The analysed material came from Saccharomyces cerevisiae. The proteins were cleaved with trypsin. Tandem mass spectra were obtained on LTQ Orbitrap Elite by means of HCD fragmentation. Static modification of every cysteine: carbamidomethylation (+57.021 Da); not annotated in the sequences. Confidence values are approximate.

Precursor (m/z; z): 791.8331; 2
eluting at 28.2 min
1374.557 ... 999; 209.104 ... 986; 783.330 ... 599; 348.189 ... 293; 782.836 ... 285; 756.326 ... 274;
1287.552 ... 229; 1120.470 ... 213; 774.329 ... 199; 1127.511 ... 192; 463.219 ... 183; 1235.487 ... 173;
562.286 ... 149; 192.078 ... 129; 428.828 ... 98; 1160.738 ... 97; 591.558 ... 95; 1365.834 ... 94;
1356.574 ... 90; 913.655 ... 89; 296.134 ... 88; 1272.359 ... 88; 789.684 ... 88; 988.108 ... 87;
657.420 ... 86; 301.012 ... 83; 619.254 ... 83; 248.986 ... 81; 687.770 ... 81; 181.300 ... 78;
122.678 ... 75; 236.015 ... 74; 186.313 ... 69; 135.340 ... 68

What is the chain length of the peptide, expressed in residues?
14 residues in total.

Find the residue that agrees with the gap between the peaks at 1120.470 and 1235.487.
The step is 115.017; aspartate (D) has residue mass 115.027 and matches it.

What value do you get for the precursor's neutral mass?
With 1.00728 as the proton mass, (m/z − 1.00728) × 2 = 1581.652 Da.

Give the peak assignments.
348.189  y3
463.219  y4
562.286  y5
1127.511  y10
1287.552  y11
1374.557  y12
687.770  y12++
756.326  y13++
209.104  b2
296.134  b3
1120.470  b10
1235.487  b11
1356.574  y12-H2O
782.836  p-H2O++
783.330  p-NH3++

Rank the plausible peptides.
1) AHSCNNSSYVDSNK | very high, 99%